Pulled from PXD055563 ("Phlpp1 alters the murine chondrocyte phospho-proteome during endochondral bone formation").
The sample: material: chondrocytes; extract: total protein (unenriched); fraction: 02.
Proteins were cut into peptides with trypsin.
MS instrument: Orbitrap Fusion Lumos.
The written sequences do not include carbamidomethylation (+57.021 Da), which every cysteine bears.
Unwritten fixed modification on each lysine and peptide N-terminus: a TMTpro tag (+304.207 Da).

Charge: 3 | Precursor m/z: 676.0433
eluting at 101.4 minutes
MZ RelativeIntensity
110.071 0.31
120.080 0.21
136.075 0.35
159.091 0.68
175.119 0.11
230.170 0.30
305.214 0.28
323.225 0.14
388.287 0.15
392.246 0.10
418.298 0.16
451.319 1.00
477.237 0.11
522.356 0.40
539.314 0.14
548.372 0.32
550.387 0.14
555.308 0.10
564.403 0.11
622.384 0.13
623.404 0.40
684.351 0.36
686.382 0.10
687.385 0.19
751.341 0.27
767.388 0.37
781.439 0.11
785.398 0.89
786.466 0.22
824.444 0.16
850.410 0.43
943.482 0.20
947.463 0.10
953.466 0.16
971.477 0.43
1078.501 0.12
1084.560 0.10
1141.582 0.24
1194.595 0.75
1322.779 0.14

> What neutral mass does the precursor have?
In daltons, 2025.108, from (m/z − 1.00728) × 3.

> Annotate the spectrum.
ion	m/z
y1 +K	451.319
y2 +A	522.356
y3 +T	623.404
y4 +Y	786.466
b1 +S	392.246
b2 +Y	555.308
b3 +E	684.351
b4 +T	785.398
b5 +W	971.477
b6 +I	1084.560
b7 +G	1141.582
b4-H2O	767.388
b5-H2O	953.466
a5	943.482
imm(Y)	136.075
imm(W)	159.091
cleaved tag	305.214

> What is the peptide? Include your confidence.
SYETWIGVYTAK
Conf.: 0.99
Close rivals: none

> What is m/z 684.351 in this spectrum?
What appears at m/z 684.351 is b3, namely the first 3 residues (SYE), charge 1+.

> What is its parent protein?
Mammalian ependymin-related protein 1 (Epdr1, Q99M71), residues 159 to 170.